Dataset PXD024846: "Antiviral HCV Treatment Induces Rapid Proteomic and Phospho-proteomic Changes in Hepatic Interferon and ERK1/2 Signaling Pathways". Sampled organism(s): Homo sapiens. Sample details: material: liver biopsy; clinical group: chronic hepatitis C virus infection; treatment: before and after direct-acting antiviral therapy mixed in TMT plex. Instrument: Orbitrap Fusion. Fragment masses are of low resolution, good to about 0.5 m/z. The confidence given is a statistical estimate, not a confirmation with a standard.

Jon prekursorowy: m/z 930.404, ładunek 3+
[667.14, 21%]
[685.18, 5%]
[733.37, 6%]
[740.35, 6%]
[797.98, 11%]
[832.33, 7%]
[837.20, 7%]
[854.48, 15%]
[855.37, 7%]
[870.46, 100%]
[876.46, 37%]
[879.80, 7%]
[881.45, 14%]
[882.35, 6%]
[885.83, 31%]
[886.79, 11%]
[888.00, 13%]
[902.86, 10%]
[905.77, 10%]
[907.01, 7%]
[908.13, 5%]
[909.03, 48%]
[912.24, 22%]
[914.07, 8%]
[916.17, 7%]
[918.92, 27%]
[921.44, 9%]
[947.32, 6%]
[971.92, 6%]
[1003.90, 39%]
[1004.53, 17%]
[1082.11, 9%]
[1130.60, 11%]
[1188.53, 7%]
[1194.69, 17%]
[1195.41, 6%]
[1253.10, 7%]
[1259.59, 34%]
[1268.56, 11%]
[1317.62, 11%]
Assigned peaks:
1195.41 → y10
1194.69 → b9
733.37 → b11(2+)
797.98 → b12(2+)
854.48 → b13(2+)
918.92 → b14(2+)
1003.90 → b16(2+)
1188.53 → b19(2+)
1253.10 → b20(2+)
1317.62 → b21(2+)
685.18 → y6-H3PO4
1268.56 → b21-H3PO4(2+)
1082.11 → b18-H3PO4(2+) or y9
Assignment: [+229.1629]-AFWM[+15.9949]AIGGDRDEIEGLSS[+79.9663]DEEH
Estimated confidence: 60%
Alternatives: [+229.1629]-AFWM[+15.9949]AIGGDRDEIEGLS[+79.9663]SDEEH (40%)
Source protein: Alpha- and gamma-adaptin-binding protein p34 (AAGAB, Q6PD74)
Protein positions: 294-315